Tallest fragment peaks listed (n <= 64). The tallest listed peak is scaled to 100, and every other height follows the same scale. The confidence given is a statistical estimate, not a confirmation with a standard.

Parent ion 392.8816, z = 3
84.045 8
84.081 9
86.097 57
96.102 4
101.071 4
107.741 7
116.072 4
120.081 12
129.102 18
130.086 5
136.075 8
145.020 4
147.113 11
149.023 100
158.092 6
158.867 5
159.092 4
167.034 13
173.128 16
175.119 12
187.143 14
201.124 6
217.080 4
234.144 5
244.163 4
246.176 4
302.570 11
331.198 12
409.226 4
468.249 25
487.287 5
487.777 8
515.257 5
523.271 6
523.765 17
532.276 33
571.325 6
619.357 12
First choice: IQC(+57.02)RPIFSR - confident, 99%
Modifications: carbamidomethylation on C3
Mass error: -0.3 ppm
Bonds covered: 4 of 8
Protein match: Eukaryotic translation initiation factor 2 subunit gamma (ASPBRDRAFT_66284, A0A1L9UHY7)
Neutral mass: 1175.623 Da
Fragment assignments:
mz,ion
84.045,immonium Q-NH3
86.097,immonium L/I
101.071,immonium Q
120.081,immonium F
158.092,y1-NH3+
175.119,y1+
468.249,y7++
523.271,y8-H2O++
523.765,y8-NH3++
532.276,y8++
619.357,y5+

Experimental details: This one is from Aspergillus brasiliensis CBS 101740. The sample: strain: CBS 101740; material: conidia; treatment: untreated control; dose: 0 J/cm2. Protein cleavage by trypsin. What were the spectra measured on? Q Exactive HF.